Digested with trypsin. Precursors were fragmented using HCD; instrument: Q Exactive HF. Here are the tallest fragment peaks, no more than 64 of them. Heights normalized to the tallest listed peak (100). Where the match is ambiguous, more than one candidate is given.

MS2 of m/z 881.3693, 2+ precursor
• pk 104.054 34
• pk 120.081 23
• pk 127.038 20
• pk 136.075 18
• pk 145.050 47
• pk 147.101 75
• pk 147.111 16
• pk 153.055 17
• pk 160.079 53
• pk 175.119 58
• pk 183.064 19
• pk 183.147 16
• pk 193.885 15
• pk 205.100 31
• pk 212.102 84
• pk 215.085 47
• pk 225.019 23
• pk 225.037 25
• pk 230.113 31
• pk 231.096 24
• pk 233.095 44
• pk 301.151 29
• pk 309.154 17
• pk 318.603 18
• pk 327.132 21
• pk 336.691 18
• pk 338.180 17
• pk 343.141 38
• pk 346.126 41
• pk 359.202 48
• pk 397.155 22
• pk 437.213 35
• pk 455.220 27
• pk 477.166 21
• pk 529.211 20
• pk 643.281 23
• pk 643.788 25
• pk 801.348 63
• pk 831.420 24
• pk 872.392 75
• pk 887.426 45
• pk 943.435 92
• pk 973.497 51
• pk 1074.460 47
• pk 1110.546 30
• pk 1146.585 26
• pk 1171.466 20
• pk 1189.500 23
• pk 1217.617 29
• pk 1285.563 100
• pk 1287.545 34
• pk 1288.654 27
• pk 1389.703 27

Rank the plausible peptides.
MTEDPNMAASSMSAYR
Estimated confidence: confident

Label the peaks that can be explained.
175.12 y1
338.18 y2
801.35 y7
872.39 y8
943.44 y9
1074.46 y10
1285.56 y12
643.28 y12++
233.10 b2
477.17 b4
1171.47 y11-NH3
215.09 b2-H2O
205.10 a2
212.10 int(AAS-H2O)
230.11 int(AAS)
327.13 int(DPN)
343.14 int(PNM)
346.13 int(TED)
104.05 immonium M
136.08 immonium Y
643.79 y12++ 13C

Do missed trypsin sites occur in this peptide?
None were missed.

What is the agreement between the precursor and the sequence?
m/z calculated: 881.3657. Resulting error: +4.1 ppm.